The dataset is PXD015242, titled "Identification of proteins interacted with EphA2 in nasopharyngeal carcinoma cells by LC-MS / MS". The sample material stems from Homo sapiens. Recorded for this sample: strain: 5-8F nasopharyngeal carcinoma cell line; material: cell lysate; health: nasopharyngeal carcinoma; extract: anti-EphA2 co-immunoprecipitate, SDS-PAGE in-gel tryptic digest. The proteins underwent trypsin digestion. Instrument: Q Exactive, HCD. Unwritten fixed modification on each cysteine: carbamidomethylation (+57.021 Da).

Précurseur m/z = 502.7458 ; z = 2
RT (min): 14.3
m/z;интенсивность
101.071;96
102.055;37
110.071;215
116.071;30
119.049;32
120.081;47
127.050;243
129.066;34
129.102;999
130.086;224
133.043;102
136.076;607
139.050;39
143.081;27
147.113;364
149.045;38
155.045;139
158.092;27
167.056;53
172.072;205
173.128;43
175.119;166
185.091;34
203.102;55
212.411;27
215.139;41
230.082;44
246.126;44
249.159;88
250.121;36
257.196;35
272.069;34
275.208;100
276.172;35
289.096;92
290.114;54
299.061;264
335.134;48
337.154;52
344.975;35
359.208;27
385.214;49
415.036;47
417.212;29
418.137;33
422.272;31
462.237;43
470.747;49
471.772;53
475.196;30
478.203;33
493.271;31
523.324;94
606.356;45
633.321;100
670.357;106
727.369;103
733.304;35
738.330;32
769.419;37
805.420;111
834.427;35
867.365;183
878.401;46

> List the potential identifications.
GNYM(+15.99)TFKK, secure

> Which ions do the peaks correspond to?
Imm-F (120.08); y1-H2O (129.10); y1-NH3 (130.09); Imm-Y (136.08); y1 (147.11); b2-NH3 (155.05); b2 (172.07); y2-H2O (257.20); y2 (275.21); b3 (335.13); y6-CH4SO²⁺ (385.21); y6²⁺ (417.21); y3 (422.27); prec-CH4SO²⁺ (470.75); y4 (523.32); y5-CH4SO (606.36); y5 (670.36); y6-CH4SO (769.42)

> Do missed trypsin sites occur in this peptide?
It contains 1, located after K7.

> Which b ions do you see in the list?
b2 and b3.

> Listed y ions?
y1, y2, y3, y4, y5 and y6.